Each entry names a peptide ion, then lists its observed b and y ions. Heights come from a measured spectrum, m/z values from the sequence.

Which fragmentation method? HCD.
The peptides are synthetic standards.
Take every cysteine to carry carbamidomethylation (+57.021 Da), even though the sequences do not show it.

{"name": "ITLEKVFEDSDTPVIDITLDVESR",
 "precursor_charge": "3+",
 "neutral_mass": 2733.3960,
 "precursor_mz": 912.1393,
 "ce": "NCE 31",
 "x": [175.119,215.139,262.151,391.194,490.262,605.289,639.317,678.872,684.429,689.840,718.373,738.367,819.421,831.497,932.505,960.540,1047.532,1075.567,1160.616,1162.599,1259.684,1277.626,1356.737,1378.674],
 "rel_int": [1915,2342,1180,1067,1977,4482,1156,2164,1761,2286,4707,1961,9999,1324,4350,1625,8456,1465,7236,1665,1880,2005,4016,4030],
 "ion": ["y(1)","b(2)","y(2)","y(3)","y(4)","y(5)","b(11)++","y(12)++","b(6)","b(12)++","y(6)","b(13)++","y(7)","b(7)","y(8)","b(8)","y(9)","b(9)","y(10)","b(10)","y(11)","b(11)","y(12)","b(12)"]}

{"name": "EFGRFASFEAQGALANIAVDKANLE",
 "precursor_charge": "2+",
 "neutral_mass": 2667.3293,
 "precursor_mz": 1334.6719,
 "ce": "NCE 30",
 "x": [446.225,490.241,574.320,689.346,699.826,708.346,756.367,788.415,791.886,795.378,848.908,859.452,905.450,942.447,972.536,1071.489,1086.579,1142.526,1147.582,1157.616,1196.616,1204.603,1261.145,1270.585,1327.607,1511.728,1582.765,1696.808,1809.892,1880.929],
 "rel_int": [748,2137,8661,9999,1815,2438,912,3264,1013,1155,1950,5517,2486,1876,1307,5014,1697,2680,5771,2763,1744,5185,3559,6240,2029,3005,3259,1084,1189,1517],
 "ion": ["y(4)","b(4)","y(5)","y(6)","b(13)++","b(6)","b(14)++","y(7)","b(15)++","b(7)","b(16)++","y(8)","b(17)++","b(8)","y(9)","b(9)","y(10)","b(10)","b(22)++","y(11)","y(23)++","b(23)++","b(24)++","b(11)","b(12)","b(14)","b(15)","b(16)","b(17)","b(18)"]}

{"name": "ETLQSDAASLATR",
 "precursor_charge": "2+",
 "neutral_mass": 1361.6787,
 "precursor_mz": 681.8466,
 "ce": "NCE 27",
 "x": [175.119,231.098,276.167,344.182,347.204,460.288,472.240,510.259,547.320,559.272,566.801,618.357,674.299,689.394,804.421,891.453,1019.512,1132.596],
 "rel_int": [476,1251,724,432,1108,859,453,788,2330,272,791,2378,134,2732,3215,9999,3852,1031],
 "ion": ["y(1)","b(2)","y(2)","b(3)","y(3)","y(4)","b(4)","y(10)++","y(5)","b(5)","y(11)++","y(6)","b(6)","y(7)","y(8)","y(9)","y(10)","y(11)"]}

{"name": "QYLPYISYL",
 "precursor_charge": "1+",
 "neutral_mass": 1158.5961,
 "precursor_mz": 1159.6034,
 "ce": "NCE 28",
 "x": [292.129,405.213,495.281,502.266,665.329,755.397,778.413,865.445,868.482,1028.509],
 "rel_int": [2486,5580,1151,698,2539,9999,2081,713,1280,605],
 "ion": ["b(2)","b(3)","y(4)","b(4)","b(5)","y(6)","b(6)","b(7)","y(7)","b(8)"]}

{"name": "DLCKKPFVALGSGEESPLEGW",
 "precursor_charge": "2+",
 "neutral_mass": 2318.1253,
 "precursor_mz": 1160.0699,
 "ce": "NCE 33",
 "x": [205.097,229.118,262.119,389.149,391.161,504.245,517.244,586.828,601.298,645.339,658.855,687.366,688.330,751.887,816.409,859.925,889.460,908.451,964.993,965.999,988.528,1029.514,1046.014,1058.025,1059.566,1102.556,1147.490,1172.650,1229.671,1260.574,1316.703,1502.767],
 "rel_int": [2524,954,1369,3264,1550,466,500,74,9999,2964,70,224,2007,413,697,1040,584,553,623,249,1474,796,126,289,948,106,442,1074,325,198,222,100],
 "ion": ["y(1)","b(2)","y(2)","b(3)","y(3)","y(4)","b(4)","b(10)++","y(5)","b(5)","b(12)++","b(13)++","y(6)","b(14)++","b(15)++","b(16)++","b(7)","b(17)++","b(18)++","y(18)++","b(8)","b(19)++","y(19)++","b(20)++","b(9)","y(20)++","y(11)","b(10)","b(11)","y(12)","b(12)","b(14)"]}

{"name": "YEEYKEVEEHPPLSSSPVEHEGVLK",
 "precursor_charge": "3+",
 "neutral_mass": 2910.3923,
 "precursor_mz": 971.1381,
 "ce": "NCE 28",
 "x": [147.113,260.197,293.113,359.265,416.287,422.156,504.280,545.329,585.219,668.788,682.388,713.314,717.315,739.896,788.422,811.431,822.383,842.357,856.952,865.899,921.473,941.425,952.931,985.995,1007.552,1035.529,1070.468,1094.584,1100.050,1115.513,1164.098,1181.616,1199.510,1245.629,1248.564,1268.648,1310.151,1326.609,1336.569,1478.785,1575.838],
 "rel_int": [209,358,1822,154,603,1391,172,364,253,1278,443,182,521,305,9999,208,538,440,607,321,539,381,253,502,734,712,361,303,1254,287,862,404,580,962,169,463,449,219,2651,947,629],
 "ion": ["y(1)","y(2)","b(2)","y(3)","y(4)","b(3)","y(9)++","y(5)","b(4)","b(10)++","y(6)","b(5)","b(11)++","y(14)++","y(15)++","y(7)","b(13)++","b(6)","y(16)++","b(14)++","y(17)++","b(7)","b(16)++","y(18)++","y(9)","y(19)++","b(8)","y(10)","y(20)++","b(19)++","y(21)++","y(11)","b(9)","y(22)++","b(21)++","y(12)","y(23)++","b(23)++","b(10)","y(14)","y(15)"]}

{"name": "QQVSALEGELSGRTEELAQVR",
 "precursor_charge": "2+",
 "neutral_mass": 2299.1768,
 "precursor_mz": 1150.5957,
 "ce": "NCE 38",
 "x": [175.119,257.124,274.187,356.193,473.283,586.367,623.331,679.873,715.410,772.905,844.452,929.487,945.500,1022.537,1142.569],
 "rel_int": [5668,4157,665,1662,688,3996,570,3288,2566,5859,558,458,1617,486,9999],
 "ion": ["y(1)","b(2)","y(2)","b(3)","y(4)","y(5)","y(11)++","y(12)++","y(6)","y(14)++","y(7)","y(17)++","y(8)","y(19)++","b(11)"]}